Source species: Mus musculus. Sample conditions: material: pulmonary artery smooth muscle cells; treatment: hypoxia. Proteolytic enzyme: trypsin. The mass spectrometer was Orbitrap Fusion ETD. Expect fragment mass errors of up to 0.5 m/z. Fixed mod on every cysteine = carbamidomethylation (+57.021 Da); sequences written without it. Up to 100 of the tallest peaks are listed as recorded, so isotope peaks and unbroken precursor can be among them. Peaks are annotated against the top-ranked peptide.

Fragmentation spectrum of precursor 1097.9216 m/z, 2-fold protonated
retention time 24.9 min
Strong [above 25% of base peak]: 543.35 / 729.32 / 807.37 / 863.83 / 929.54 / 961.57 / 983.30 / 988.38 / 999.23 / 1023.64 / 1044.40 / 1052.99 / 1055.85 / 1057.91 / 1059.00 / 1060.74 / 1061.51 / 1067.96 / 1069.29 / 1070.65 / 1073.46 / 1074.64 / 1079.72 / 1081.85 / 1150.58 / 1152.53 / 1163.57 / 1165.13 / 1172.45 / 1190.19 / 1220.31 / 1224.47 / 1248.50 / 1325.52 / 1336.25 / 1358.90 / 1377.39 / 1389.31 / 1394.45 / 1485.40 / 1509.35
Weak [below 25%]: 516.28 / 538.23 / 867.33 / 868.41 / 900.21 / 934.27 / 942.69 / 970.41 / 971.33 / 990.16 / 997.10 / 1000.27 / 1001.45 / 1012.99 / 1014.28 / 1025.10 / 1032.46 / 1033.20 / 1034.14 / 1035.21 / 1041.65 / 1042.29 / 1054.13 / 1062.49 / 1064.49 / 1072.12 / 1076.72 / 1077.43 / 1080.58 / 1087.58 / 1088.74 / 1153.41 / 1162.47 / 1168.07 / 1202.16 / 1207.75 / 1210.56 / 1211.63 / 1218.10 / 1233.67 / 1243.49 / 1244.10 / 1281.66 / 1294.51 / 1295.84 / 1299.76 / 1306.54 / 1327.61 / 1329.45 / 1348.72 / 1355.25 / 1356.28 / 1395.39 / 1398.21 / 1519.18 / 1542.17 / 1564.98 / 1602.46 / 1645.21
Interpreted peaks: 543.35 -> y4+ | 729.32 -> y6+ +EG | 988.38 -> y9+ +GSD | 1394.45 -> y12+ +CMD | 1509.35 -> y13+ +D | 1041.65 -> y18++ | 961.57 -> y17++ or b8+ | 1395.39 -> y12+ isotope
Call: LCNGIQDCMDGSDEGAHCR
Certainty: probable, 90%
Modifications: only the fixed ones
Chemical formula: C82H131N29O34S4
Calculated mass: 2193.8296 Da
Precursor mass error: -0.4 ppm
Bond coverage: 6 of 18
From protein: Prolow-density lipoprotein receptor-related protein 1 (Lrp1, Q91ZX7)
Residues: 92-110
Organism: Mus musculus
Measured neutral mass: 2193.829 Da
Stretches of unproven order: C2-Q6, C8-D10, G11-D13, E14-G15, A16-R19